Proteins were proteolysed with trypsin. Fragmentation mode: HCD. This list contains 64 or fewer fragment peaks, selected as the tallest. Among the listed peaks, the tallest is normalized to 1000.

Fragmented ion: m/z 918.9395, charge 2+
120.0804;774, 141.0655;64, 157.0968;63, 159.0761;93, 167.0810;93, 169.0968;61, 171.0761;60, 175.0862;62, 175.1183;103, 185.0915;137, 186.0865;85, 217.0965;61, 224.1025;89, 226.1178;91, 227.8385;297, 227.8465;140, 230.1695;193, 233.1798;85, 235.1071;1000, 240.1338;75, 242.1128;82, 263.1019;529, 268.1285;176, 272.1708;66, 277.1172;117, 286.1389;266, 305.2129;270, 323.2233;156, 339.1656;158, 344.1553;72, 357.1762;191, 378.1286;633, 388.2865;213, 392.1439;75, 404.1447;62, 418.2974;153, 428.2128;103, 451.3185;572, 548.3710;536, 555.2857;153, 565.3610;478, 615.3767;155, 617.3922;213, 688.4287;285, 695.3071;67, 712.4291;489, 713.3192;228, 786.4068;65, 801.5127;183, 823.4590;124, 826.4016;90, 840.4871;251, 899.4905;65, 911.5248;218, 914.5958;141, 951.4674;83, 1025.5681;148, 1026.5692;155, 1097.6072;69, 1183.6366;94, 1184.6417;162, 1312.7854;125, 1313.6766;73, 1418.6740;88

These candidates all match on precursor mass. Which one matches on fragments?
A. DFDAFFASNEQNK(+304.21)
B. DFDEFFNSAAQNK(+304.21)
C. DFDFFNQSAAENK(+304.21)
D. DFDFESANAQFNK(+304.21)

Select D (DFDFESANAQFNK(+304.21)). Series b and y, matched ions: 4 for A, 5 for B, 4 for C and 9 for D.

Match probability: 99%
Assignments: 235.1071 [a2], 120.0804 [imm(F)], 378.1286 [b3], 451.3185 [y1], 263.1019 [b2], 712.4291 [y3], 565.3610 [y2], 305.2129 [cleaved tag], 840.4871 [y4], 911.5248 [y5], 1026.5692 [y6 13C], 1025.5681 [y6], 823.4590 [y4-NH3], 277.1172 [int(FE)], 1183.6366 [y8], 159.0761 [int(SA)], 186.0865 [int(AN)], 392.1439 [int(DFE)], 344.1553 [int(SANA)], 141.0655 [int(SA-H2O)]